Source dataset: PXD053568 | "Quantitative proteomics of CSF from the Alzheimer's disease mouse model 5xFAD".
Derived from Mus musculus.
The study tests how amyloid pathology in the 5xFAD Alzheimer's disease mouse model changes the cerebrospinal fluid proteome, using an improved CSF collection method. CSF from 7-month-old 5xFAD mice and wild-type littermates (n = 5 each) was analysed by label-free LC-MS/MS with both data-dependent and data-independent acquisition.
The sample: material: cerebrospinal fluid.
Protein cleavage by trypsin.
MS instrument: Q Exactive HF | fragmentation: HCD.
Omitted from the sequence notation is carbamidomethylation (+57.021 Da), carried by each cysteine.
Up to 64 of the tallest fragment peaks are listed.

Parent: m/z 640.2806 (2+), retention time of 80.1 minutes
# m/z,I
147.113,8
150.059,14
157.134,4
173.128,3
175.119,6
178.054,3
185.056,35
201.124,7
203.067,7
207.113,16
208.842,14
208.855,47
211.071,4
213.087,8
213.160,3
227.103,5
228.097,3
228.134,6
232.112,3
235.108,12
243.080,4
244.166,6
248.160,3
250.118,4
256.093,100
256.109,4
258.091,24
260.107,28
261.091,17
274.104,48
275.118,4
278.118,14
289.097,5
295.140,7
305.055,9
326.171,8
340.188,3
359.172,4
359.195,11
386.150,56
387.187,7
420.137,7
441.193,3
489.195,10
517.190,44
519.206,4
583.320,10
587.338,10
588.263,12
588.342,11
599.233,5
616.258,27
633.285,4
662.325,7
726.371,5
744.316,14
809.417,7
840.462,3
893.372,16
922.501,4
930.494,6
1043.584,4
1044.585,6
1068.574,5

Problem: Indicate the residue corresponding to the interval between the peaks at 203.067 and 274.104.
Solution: Observed 71.037, residue mass 71.037, matched to alanine (A).

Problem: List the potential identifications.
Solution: DSAIPCQMVQM, 99%

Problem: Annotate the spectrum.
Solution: b(3)-H2O 256.093 | PCQ internal 386.150 | b(3) 274.104 | PCQM internal 517.190 | b(2)-H2O 185.056 | y(2)-H2O 260.107 | PCQMV internal 616.258 | y(2)-NH3 261.091 | y(7) 893.372 | y(2) 278.118 | y(1) 150.059 | PCQMVQ internal 744.316 | a(4) 359.195 | b(4) 387.187 | CQM internal 420.137 | b(2) 203.067 | CQMV internal 519.206

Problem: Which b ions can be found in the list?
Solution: b2, b3 and b4.

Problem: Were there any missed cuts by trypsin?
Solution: There are none.

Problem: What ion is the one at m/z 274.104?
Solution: It is b(3) at m/z 274.104: the first 3 residues (DSA), charge 1+.